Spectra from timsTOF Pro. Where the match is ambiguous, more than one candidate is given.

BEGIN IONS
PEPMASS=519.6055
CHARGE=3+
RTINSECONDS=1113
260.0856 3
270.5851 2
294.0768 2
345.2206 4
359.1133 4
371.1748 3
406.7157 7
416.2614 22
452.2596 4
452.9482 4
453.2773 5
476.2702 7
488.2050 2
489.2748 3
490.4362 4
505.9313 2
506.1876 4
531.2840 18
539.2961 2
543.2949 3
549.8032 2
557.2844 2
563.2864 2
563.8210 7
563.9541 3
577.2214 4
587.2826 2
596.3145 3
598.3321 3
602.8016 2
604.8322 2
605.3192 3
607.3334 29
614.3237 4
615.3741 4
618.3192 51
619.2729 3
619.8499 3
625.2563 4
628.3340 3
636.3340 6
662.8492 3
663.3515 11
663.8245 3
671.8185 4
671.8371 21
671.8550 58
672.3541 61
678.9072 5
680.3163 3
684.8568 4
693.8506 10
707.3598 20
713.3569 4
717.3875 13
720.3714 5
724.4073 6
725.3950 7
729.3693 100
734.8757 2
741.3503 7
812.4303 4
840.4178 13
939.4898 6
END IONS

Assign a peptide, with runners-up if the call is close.
VDESRPGVVSDGLRA
Certainty: secure, 99%
Could also be: nothing close

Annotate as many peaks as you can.
260.0856 -> int(SDG) | 371.1748 -> b7^2 | 416.2614 -> y4 | 488.2050 -> int(DESR) | 531.2840 -> y5 | 563.8210 -> y11^2 | 587.2826 -> b5 | 598.3321 -> y12-H2O^2 | 607.3334 -> y12^2 | 618.3192 -> y6 | 662.8492 -> y13-H2O^2 | 671.8550 -> y13^2 | 672.3541 -> y13^2 isotope | 713.3569 -> a7 | 717.3875 -> y7 | 720.3714 -> y14-H2O^2 | 729.3693 -> y14^2 | 741.3503 -> b7 | 840.4178 -> b8 | 939.4898 -> b9

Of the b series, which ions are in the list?
b5, b7, b8 and b9.

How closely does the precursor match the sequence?
The computed m/z is 519.6058; the error is therefore -0.5 ppm.

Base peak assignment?
m/z 729.3693 is assigned as y14^2, that is, the last 14 residues (DESRPGVVSDGLRA), charge 2+.